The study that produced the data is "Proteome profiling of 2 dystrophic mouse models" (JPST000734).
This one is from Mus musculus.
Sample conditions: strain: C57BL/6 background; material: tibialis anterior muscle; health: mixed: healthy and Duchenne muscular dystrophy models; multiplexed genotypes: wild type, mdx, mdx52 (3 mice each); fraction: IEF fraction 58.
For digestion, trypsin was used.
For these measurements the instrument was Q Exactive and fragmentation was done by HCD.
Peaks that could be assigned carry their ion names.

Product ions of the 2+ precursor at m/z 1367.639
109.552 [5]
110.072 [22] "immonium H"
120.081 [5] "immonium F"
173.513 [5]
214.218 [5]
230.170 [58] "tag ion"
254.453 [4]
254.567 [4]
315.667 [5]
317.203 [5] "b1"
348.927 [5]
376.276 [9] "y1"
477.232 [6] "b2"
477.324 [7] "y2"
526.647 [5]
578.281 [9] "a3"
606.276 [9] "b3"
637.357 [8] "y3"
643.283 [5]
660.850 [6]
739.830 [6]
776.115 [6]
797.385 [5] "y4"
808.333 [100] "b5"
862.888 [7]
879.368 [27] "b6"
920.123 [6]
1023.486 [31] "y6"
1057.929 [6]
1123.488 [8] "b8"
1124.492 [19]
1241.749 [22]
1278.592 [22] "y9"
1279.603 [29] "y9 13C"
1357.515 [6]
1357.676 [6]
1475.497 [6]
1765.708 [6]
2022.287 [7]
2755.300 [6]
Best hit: (tmt)-SC(cam)ESDAPFPVHPGTPEC(cam)C(cam)TK(tmt), 99%
PTMs: a TMT 6/10/11-plex tag on the N-terminus, carbamidomethylation on C2, carbamidomethylation on C17, carbamidomethylation on C18 and a TMT 6/10/11-plex tag on K20; Calculated mass: 2733.2603 Da; Bond coverage: 12 of 19; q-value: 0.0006; Protein match: Vitamin D-binding protein (Gc, P21614); Residues: 95-114; Protein's organism: Mus musculus; Precursor neutral mass: 2733.263 Da; Residues the ladder does not order: S4-D5, P7-F8, P9-H11, P12-T14, P15-E16